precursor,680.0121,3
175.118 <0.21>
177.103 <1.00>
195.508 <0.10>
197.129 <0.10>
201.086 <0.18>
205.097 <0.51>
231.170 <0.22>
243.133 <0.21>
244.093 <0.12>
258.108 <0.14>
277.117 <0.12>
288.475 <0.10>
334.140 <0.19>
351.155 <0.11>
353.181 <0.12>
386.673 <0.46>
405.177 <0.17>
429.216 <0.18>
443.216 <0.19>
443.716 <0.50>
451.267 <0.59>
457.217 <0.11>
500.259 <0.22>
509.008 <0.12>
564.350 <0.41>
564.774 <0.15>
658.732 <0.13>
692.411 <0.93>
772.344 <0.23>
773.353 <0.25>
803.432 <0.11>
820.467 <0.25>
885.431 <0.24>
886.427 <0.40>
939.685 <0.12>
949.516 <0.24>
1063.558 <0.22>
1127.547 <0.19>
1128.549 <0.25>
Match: GFEALGAEVTNEQGAIYLR - 99%
Modified residues: none
Theoretical neutral mass: 2037.0167 Da
Bonds covered: 10 of 18
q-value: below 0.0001
Protein: UDP-N-acetylglucosamine 1-carboxyvinyltransferase 2 (murAB, P19670)
Location: 129-147
Measured neutral mass: 2037.014 Da
Residues the ladder does not order: G1-F2, L5-T10, G14-A15, Y17-L18
Explained peaks:
a2 177.10
y6 692.41
y3 451.27
b2 205.10
y4 564.35
y7 820.47
y8 949.52
y9 1063.56
y1 175.12
b3 334.14
internal-EA 201.09
b4 405.18
internal-EQ 258.11
internal-NE 244.09
internal-FE 277.12
Another precursor seems to contribute: RGDGAPM[Oxidation]AIIELV, charge 2, m/z 679.36; its peaks: y2 231.17, b5 457.22, b8 772.34, b9 885.43, b11 1127.55

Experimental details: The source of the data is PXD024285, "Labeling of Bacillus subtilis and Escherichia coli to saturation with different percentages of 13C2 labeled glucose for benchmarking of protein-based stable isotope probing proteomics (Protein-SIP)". Species in the dataset: Escherichia coli and Bacillus subtilis subsp. subtilis 6051-HGW. Protein cleavage by trypsin. Setup: Q Exactive Plus, HCD.